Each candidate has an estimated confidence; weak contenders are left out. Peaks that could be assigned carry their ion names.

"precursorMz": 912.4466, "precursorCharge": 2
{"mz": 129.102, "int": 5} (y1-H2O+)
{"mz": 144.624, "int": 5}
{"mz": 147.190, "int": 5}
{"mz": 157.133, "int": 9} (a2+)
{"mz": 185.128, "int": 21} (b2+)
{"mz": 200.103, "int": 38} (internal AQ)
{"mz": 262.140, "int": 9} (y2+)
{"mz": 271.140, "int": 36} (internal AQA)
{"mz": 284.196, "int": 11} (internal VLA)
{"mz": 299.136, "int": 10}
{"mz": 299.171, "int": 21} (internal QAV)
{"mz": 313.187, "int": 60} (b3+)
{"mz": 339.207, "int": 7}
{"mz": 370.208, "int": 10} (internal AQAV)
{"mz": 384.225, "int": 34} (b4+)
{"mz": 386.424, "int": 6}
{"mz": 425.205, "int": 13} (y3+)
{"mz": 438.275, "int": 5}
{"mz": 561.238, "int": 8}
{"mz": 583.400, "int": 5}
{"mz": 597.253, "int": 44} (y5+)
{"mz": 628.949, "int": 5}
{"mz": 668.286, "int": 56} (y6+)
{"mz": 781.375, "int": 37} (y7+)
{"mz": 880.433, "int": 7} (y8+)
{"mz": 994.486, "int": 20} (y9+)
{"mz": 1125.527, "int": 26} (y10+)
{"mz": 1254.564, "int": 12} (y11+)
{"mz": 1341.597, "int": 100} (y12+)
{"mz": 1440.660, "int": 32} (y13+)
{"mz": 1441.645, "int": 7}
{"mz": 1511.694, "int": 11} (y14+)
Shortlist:
1) IAQAVSEMNVLAGDYDK	0.99
PTMs: none
Molecular formula: C78H126N20O28S
Precursor error: +0.8 ppm
Intensity explained: 91%
Bonds covered: 13 of 16
Protein match: Inner membrane complex protein IMC2A (TGGT1_228170, S7UX86)
Position in protein: 872-888
Taxon: Toxoplasma gondii
Observed mass: 1822.879 Da
Stretches of unproven order: I1-A2, G13-D14, D16-K17

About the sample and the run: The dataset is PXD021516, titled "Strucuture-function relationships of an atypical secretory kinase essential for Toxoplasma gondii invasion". Taxon: Toxoplasma gondii GT1. Enzyme used for proteolysis: trypsin. For these measurements the instrument was Q Exactive Plus.